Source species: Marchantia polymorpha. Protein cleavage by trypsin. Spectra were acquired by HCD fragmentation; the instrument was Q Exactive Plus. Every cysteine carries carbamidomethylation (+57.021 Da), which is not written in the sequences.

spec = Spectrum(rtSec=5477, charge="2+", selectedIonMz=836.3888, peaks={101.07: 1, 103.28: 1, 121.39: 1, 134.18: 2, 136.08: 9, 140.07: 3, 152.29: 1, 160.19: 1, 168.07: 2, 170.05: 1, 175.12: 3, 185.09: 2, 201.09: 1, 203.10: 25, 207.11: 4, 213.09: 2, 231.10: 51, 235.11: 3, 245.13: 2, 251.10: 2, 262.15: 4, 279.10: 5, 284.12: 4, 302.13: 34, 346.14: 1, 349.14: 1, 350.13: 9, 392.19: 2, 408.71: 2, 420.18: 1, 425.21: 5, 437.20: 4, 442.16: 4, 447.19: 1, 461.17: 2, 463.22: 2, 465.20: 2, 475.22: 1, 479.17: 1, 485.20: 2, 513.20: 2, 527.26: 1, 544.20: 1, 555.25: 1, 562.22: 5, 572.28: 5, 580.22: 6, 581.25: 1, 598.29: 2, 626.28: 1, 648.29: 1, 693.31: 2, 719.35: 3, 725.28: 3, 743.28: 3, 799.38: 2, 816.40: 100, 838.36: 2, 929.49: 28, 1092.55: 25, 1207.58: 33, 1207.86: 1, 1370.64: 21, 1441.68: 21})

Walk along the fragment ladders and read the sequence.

Precursor m/z 836.3888, charge 2+, neutral mass 1670.763 Da.

y series, C-terminal residue first, counted from water plus a proton (19.018):
y1 175.12: +156.10 = R
y2 262.15: +87.03 = S
y3 425.21: +163.06 = Y
y4 572.28: +147.07 = F
y5 719.35: +147.07 = F
y6 816.40: +97.05 = P
y7 929.49: +113.09 = L/I
y8 1092.55: +163.06 = Y
y9 1207.58: +115.03 = D
y10 1370.64: +163.06 = Y
y11 1441.68: +71.04 = A
Intact peptide (MH+) less the final y ion: 230.09 = maybe E + T, or M + V; order not shown

b-ion ladder, read starting at the N-terminus, from a single proton (1.007):
b2 231.10: +230.09 = maybe E + T, or M + V; order not shown
b3 302.13: +71.03 = A
b4 465.20: +163.07 = Y
b5 580.22: +115.02 = D
b6 743.28: +163.06 = Y

What the steps support is [gap 230.09]AYDYLPFFYSR; they leave the rest open. L stands for leucine or isoleucine, which have the same mass.

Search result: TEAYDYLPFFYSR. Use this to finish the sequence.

- TE: calculated 230.090, observed 230.09
Whole peptide: calculated 1670.762 Da, measured 1670.763.

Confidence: 99%
Labelled peaks:
136.08  immonium Y
175.12  y1
201.09  internal EA
203.10  a2
207.11  internal AY-CO
213.09  b2-H2O
231.10  b2
235.11  internal AY
245.13  internal PF
251.10  internal YS
262.15  y2
279.10  internal YD
284.12  b3-H2O
302.13  b3
350.13  internal AYD
408.71  y6++
425.21  y3
437.20  a4
442.16  internal YDY
447.19  b4-H2O
465.20  b4
479.17  internal EAYD
513.20  internal AYDY
555.25  y4-NH3
562.22  b5-H2O
572.28  y4
580.22  b5
719.35  y5
725.28  b6-H2O
743.28  b6
799.38  y6-NH3
816.40  y6
838.36  b7-H2O
929.49  y7
1092.55  y8
1207.58  y9
1370.64  y10
1441.68  y11